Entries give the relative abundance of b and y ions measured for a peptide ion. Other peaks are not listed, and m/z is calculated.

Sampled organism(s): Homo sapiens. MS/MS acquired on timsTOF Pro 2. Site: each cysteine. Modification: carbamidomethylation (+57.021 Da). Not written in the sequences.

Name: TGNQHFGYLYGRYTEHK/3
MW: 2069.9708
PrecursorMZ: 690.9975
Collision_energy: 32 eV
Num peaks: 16
273.1194 938 b3
284.1717 721 y2
401.1779 400 b4
514.2620 443 y4
527.2593 825 y8^2+
538.2368 895 b5
677.3253 660 y5
685.3052 773 b6
693.8437 973 y11^2+
767.3779 851 y12^2+
829.8892 912 b14^2+
835.9073 556 y13^2+
894.4105 938 b15^2+
962.9399 999 b16^2+
985.4688 313 y16^2+
1018.4741 504 b9

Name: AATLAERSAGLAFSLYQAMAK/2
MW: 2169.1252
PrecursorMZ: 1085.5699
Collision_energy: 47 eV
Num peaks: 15
349.1904 541 y3
357.2133 548 b4
557.2930 960 b6
711.3494 335 y6
713.3940 999 b7
871.4632 638 b9
911.4655 825 y8
928.4847 580 b10
1041.5687 541 b11
1058.5339 116 y9
1112.6058 367 b12
1129.5710 174 y10
1242.6552 342 y11
1299.6765 367 y12
1457.7457 683 y14

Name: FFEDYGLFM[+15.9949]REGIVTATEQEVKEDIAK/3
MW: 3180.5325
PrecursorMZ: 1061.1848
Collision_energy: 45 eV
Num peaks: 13
424.1867 589 b3
446.2609 559 y4
539.2136 999 b4
575.3035 589 y5
702.2770 388 b5
780.9094 858 y14^2+
802.4669 350 y7
865.9622 552 y16^2+
872.3825 440 b7
931.5095 261 y8
1188.6107 522 y10
1212.1279 641 y21^2+
1240.6387 604 y22^2+

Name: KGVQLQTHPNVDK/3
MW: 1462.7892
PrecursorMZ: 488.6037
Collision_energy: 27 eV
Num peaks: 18
355.1850 261 y6^2+
361.2082 254 y3
446.7536 501 b8^2+
475.2511 290 y4
526.2802 788 y9^2+
526.3348 150 b5
552.3015 770 b10^2+
572.3038 999 y5
590.3094 240 y10^2+
601.8356 605 b11^2+
659.3491 917 b12^2+
668.3544 319 y12^2+
755.4410 422 b7
810.4105 337 y7
892.4999 358 b8
938.4690 204 y8
1051.5531 190 y9
1179.6117 258 y10

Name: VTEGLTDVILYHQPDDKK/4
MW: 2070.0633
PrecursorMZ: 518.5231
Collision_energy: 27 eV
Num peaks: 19
275.2078 677 y2
387.1874 530 b4
390.2347 349 y3
434.2196 431 y7^2+
500.2715 328 b5
515.7513 666 y8^2+
572.2933 999 y9^2+
602.3144 470 y5
628.8353 568 y10^2+
678.3695 633 y11^2+
716.3461 382 b7
730.3730 497 y6
735.3854 628 b13^2+
735.8830 420 y12^2+
786.4069 497 y13^2+
815.4146 377 b8
867.4319 519 y7
1030.4952 268 y8
1143.5793 328 y9

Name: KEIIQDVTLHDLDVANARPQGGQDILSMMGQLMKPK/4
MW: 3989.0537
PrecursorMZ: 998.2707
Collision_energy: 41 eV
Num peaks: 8
503.3010 510 y4
612.3715 606 b5
646.8459 765 b11^2+
727.3985 361 b6
826.4669 531 b7
1040.5986 372 b9
1150.5873 999 y21^2+
1407.2090 500 y26^2+

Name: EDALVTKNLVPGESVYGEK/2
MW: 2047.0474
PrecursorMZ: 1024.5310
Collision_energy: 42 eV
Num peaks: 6
528.2664 999 b5
682.3406 915 y6
868.4047 241 y8
965.4575 505 y9
1064.5259 879 y10
1083.6045 289 b10

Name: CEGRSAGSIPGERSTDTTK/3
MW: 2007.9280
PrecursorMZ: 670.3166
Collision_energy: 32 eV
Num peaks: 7
349.2082 884 y3
679.3175 999 b13^2+
805.3257 732 b8
830.8708 755 b16^2+
918.4098 473 b9
931.9185 359 b18^2+
1091.5327 145 y10

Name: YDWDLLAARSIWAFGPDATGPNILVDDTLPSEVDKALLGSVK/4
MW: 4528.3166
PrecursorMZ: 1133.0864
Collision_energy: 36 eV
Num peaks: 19
652.8353 55 b11^2+
781.3936 692 b13^2+
806.3719 521 b6
854.9277 823 b14^2+
877.4091 351 b7
883.4385 483 b15^2+
948.4462 664 b8
1024.9968 527 b18^2+
1075.5208 796 b19^2+
1162.1414 346 y22^2+
1190.6521 999 y23^2+
1241.1760 670 y24^2+
1266.1213 500 b23^2+
1304.6633 203 b11
1372.1976 434 b25^2+
1382.7344 307 y27^2+
1411.2451 401 y28^2+
1490.7427 280 b12
1520.2979 395 y30^2+

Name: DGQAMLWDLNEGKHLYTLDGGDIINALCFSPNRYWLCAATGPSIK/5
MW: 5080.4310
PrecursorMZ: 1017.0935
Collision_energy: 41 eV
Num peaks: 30
372.1514 446 b4
444.2816 261 y4
452.7315 840 y9^2+
501.3031 410 y5
503.1919 507 b5
509.2735 51 y10^2+
602.3132 502 y11^2+
602.3508 277 y6
673.3879 338 y7
744.4250 312 y8
854.9092 497 b15^2+
867.4432 471 y15^2+
904.4557 476 y9
910.9592 215 y16^2+
936.4409 476 b16^2+
984.4935 748 y17^2+
1017.5397 282 y10
1030.4662 374 b9
1064.5088 481 y18^2+
1121.0508 968 y19^2+
1156.5693 348 y20^2+
1158.0417 481 b21^2+
1213.5908 374 y21^2+
1215.5552 999 b22^2+
1270.1328 282 y22^2+
1272.0972 328 b23^2+
1328.6393 610 b24^2+
1421.1792 323 b26^2+
1477.7213 190 b27^2+
1498.7233 251 y27^2+

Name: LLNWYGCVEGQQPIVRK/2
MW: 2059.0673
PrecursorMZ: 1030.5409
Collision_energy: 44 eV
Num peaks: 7
341.2183 999 b3
612.4191 892 y5
690.3610 978 b5
740.4777 537 y6
925.5578 784 y8
1054.6003 97 y9
1533.7842 644 y13

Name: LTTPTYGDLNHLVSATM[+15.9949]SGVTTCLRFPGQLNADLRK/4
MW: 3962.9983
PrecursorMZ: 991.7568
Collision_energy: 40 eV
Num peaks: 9
663.8381 805 b12^2+
734.3719 62 b7
842.9307 513 b16^2+
894.9805 999 y15^2+
995.0386 659 y17^2+
1023.5493 229 y18^2+
1319.6757 583 y24^2+
1425.7373 409 b13
1527.8754 62 y13

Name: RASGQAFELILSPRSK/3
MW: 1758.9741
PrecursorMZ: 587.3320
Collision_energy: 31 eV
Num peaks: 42
228.1455 23 b2
244.1530 20 y4^2+
250.6324 23 b5^2+
286.1510 34 b6^2+
287.6690 63 y5^2+
315.1775 18 b3
344.2110 53 y6^2+
359.6852 143 b7^2+
372.1990 54 b4
390.2459 46 y3
400.7531 117 y7^2+
424.2065 275 b8^2+
457.2951 58 y8^2+
480.7485 158 b9^2+
487.2987 310 y4
500.2576 214 b5
521.8164 52 y9^2+
537.2905 52 b10^2+
571.2947 679 b6
574.3307 679 y5
593.8326 23 b11^2+
595.3506 44 y10^2+
630.8691 28 y11^2+
637.3486 15 b12^2+
685.8750 9 b13^2+
687.4148 999 y6
718.3631 302 b7
763.9255 20 b14^2+
766.9252 19 y14^2+
800.4988 545 y7
802.4437 11 y15^2+
807.4415 18 b15^2+
847.4057 808 b8
913.5829 226 y8
960.4897 660 b9
1042.6255 133 y9
1073.5739 165 b10
1186.6578 17 b11
1189.6940 17 y10
1260.7311 12 y11
1273.6899 6 b12
1532.8431 5 y14

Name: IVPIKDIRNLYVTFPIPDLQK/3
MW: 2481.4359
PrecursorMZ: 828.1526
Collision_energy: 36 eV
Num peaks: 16
390.2549 907 b7^2+
600.3351 100 y5
666.4185 924 b6
712.9348 841 b12^2+
713.4192 991 y6
717.4056 350 y12^2+
763.4587 999 b13^2+
810.4720 383 y7
836.9929 932 b14^2+
885.5193 674 b15^2+
909.0197 458 y15^2+
942.0613 758 b16^2+
957.5404 400 y8
1058.5881 491 y9
1135.6490 583 y19^2+
1168.6725 749 b20^2+